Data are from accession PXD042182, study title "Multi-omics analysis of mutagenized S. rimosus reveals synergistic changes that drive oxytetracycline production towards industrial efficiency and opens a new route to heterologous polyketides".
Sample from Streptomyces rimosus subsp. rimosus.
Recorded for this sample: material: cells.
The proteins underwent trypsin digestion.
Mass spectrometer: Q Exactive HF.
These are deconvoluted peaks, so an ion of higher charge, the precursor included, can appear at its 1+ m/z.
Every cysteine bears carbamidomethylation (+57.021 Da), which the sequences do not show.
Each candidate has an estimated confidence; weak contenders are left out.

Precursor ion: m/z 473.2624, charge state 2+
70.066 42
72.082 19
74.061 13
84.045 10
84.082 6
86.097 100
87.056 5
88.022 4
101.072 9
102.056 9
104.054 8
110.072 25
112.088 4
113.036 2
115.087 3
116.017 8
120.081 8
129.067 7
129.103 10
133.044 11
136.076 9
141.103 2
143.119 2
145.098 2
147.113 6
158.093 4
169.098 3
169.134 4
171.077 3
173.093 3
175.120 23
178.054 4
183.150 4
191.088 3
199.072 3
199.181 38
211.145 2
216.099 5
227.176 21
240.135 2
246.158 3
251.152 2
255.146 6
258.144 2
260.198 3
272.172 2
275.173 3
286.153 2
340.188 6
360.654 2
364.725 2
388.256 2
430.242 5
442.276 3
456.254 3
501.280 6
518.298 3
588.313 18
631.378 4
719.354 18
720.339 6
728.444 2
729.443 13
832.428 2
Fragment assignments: 175.120 y(1) +R, 272.172 y(2) +P, 430.242 y(4) +SA, 501.280 y(5) +A, 588.313 y(6) +S, 719.354 y(7) +M, 227.176 b(2) +LL, 158.093 y(1)-NH3, 255.146 y(2)-NH3, 199.181 a(2), 141.103 internal AP-CO, 169.098 internal AP, 70.066 imm(P), 86.097 imm(L/I), 104.054 imm(M), 112.088 imm(R-NH3)
Match: LLMSASAPR (confident)
Elemental formula: C40H72N12O12S; Precursor error: -1.2 ppm; Explained intensity: 53%; Taxon: Streptomyces rimosus; Residues whose order the peaks leave open: S6-A7